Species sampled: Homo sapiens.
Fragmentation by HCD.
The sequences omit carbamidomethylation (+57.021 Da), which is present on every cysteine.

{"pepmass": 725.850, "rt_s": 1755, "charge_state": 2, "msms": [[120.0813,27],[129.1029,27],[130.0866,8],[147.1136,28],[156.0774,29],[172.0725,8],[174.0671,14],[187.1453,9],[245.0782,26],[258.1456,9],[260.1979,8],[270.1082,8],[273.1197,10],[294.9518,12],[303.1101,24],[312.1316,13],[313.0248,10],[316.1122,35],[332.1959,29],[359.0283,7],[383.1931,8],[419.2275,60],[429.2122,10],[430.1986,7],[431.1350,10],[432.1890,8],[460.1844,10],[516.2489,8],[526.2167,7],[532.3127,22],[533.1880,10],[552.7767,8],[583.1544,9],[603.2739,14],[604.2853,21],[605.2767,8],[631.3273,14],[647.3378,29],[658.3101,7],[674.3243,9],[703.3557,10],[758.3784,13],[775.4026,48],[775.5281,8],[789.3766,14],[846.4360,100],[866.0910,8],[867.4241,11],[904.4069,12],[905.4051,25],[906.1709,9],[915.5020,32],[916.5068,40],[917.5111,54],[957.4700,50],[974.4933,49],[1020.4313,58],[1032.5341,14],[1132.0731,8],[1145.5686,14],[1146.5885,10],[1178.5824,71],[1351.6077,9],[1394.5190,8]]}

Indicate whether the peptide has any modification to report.
No reportable modification.

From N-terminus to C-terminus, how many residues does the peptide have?
A total of 14 residues.

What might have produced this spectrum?
NGTGFQAQDISGQK, 90%

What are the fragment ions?
147.1136  y1
332.1959  y3
419.2275  y4
532.3127  y5
647.3378  y6
775.4026  y7
846.4360  y8
974.4933  y9
1178.5824  y11
172.0725  b2
273.1197  b3
605.2767  b6
129.1029  y1-H2O
130.0866  y1-NH3
258.1456  y2-NH3
758.3784  y7-NH3
957.4700  y9-NH3
552.7767  y10-NH3^2
312.1316  b4-H2O
460.1844  b5-NH3
120.0813  imm. F

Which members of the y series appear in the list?
y1, y3, y4, y5, y6, y7, y8, y9 and y11.

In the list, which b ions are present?
b2, b3 and b6.

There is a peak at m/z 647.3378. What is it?
The identity of the m/z 647.3378 peak is y6: the last 6 residues (DISGQK), charge 1+.

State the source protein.
E3 SUMO-protein ligase RanBP2 (RANBP2, P49792), residues 1918 to 1931.